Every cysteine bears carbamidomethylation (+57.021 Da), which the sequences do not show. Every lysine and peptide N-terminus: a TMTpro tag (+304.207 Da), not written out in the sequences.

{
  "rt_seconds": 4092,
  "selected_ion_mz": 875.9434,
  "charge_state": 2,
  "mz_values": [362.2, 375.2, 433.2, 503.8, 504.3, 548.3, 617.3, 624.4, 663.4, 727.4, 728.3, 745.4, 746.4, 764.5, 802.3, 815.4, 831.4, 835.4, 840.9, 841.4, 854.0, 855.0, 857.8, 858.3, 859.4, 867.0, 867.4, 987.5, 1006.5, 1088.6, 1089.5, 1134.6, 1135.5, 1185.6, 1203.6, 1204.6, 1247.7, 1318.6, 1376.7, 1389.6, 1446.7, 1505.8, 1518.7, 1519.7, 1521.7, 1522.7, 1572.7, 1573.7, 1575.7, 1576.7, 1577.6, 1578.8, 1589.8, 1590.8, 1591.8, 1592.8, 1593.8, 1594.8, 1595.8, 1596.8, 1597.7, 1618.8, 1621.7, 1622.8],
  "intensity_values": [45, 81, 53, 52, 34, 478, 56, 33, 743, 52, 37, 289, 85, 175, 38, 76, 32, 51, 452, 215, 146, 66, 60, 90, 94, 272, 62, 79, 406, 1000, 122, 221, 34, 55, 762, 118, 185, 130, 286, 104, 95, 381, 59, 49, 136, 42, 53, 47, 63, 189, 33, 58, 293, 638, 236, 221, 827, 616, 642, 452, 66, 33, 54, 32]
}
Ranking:
#1 GAN(+0.98)DTLEQLEEAR, 99%
PTMs: deamidation on N3
Mass error: +1.0 ppm
Backbone bonds with an ion: 11 of 12
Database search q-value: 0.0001
Source protein: Superoxide dismutase (KY5_2762, A0A291Q7L3)
Position in protein: 39-51
Species: Streptomyces formicae
Neutral mass: 1749.872 Da
Order not shown by the fragments: L6-E7
Matched peaks: y9 at 1088.6 | y10 at 1203.6 | b4 at 663.4 | b3 at 548.3 | b7 at 1006.5 | b11 at 1505.8 | y6 at 745.4 | b10 at 1376.7 | p-H2O++ at 867.0 | b8 at 1134.6 | b12 at 1576.7 | b9 at 1247.7 | b5 at 764.5 | y11 at 1318.6 | y9 isotope at 1089.5 | y10 isotope at 1204.6 | y12 at 1389.6 | b6-H2O at 859.4 | y3 at 375.2 | y8 at 987.5 | y5 at 617.3 | y10-H2O at 1185.6 | y6-H2O at 727.4 | b1 at 362.2 | y4 at 504.3 | b8 isotope at 1135.5 | b12 isotope at 1577.6

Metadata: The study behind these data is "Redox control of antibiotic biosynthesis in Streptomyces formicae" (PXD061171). The biological source of the sample is Streptomyces formicae. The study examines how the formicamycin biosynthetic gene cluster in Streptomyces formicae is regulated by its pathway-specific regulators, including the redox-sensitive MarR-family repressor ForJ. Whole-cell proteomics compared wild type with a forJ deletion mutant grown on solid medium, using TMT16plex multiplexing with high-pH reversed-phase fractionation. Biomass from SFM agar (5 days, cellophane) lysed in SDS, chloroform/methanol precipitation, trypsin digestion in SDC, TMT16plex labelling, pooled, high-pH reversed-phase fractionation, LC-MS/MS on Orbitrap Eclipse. Experimental condition: material: whole-cell biomass; medium: SFM agar; time: 5 days growth. Proteins were proteolysed with trypsin. MS instrument: Orbitrap Eclipse | fragmentation: CID. Expect fragment mass errors of up to 0.5 m/z.